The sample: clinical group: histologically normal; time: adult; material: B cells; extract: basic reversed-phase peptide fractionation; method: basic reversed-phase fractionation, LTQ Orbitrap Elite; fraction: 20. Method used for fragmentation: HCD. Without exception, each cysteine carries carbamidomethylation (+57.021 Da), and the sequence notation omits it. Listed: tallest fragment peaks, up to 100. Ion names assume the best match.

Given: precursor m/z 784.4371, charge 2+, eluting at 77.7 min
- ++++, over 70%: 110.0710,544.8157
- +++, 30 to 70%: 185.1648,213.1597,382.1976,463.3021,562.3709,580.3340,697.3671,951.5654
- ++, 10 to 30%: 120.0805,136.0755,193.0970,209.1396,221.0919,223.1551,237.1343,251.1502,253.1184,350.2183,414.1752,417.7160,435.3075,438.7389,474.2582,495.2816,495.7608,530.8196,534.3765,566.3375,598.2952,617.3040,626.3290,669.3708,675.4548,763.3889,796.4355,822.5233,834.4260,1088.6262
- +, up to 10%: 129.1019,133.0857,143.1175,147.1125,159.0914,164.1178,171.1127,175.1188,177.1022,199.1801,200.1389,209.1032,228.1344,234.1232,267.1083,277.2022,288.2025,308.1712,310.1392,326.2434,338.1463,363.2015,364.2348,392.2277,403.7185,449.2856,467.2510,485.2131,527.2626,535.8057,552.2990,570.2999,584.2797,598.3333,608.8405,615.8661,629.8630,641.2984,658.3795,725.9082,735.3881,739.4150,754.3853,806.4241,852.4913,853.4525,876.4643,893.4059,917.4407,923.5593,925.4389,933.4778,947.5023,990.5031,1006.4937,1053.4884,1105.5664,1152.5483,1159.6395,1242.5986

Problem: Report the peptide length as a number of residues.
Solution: 14 residues long.

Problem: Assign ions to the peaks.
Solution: y2 (253.12); y3 (310.14); y6 (617.30); y8 (893.41); y9 (1006.49); y10 (1105.57); b2 (213.16); b3 (326.24); b4 (463.30); b5 (562.37); b6 (675.45); b7 (822.52); b8 (951.57); b9 (1088.63); b9++ (544.82); b10++ (580.33); b11++ (629.86); b12++ (658.38); b9-H2O++ (535.81); a2 (185.16); a4 (435.31); a5 (534.38); internal AV-CO (143.12); internal AV (171.11); internal GY-CO (193.10); internal HA (209.10); internal HV-CO (209.14); internal GY (221.09); internal LH-CO (223.16); internal AVG (228.13); internal HV (237.13); internal LH (251.15); internal EH (267.11); internal HAV (308.17); internal EHA (338.15); internal LHV (350.22); internal LLH (364.23); internal FEH (414.18); internal FEHA (485.21); internal LFEH (527.26); H immonium (110.07); F immonium (120.08); Y immonium (136.08)

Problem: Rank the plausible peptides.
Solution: VLLHVLFEHAVGYA, confident, 99%

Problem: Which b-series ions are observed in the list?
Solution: b2, b3, b4, b5, b6, b7, b8, b9, b10, b11 and b12.